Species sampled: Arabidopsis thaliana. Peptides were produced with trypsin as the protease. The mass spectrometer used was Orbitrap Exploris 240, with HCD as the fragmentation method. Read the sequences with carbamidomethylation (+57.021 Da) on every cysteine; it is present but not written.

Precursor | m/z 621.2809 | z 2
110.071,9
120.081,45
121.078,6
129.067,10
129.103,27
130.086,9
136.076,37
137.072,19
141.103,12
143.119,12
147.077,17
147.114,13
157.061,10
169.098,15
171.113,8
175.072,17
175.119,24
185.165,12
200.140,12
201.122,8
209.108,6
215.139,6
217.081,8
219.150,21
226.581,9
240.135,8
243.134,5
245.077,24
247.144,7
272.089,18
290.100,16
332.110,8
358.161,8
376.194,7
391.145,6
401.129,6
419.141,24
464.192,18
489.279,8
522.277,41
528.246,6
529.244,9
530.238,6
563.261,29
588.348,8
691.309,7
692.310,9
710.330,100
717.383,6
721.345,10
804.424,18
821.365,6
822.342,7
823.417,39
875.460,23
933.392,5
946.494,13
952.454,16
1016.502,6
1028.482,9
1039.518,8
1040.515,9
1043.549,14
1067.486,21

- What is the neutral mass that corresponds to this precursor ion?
  1240.547 Da. Working: subtract the proton mass 1.00728 from the m/z, then multiply by 2.

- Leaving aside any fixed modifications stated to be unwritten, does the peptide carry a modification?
  None.

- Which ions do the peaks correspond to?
  imm. F (120.081), a_2 (147.077), b_2-H2O (157.061), b_2 (175.072), y_1 (175.119), internal EI-CO (215.139), internal DE-CO (217.081), internal FV-CO (219.150), internal EI (243.134), internal DE (245.077), internal FV (247.144), b_3-H2O (272.089), b_3 (290.100), internal SDE (332.110), internal DEI (358.161), a_4 (391.145), b_4-H2O (401.129), b_4 (419.141), y_3 (464.192), y_4 (563.261), y_5 (710.330), y_6 (823.417), y_7 (952.454), y_8 (1067.486)

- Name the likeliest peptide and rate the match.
  SSDEIFVCER (prob. 99%)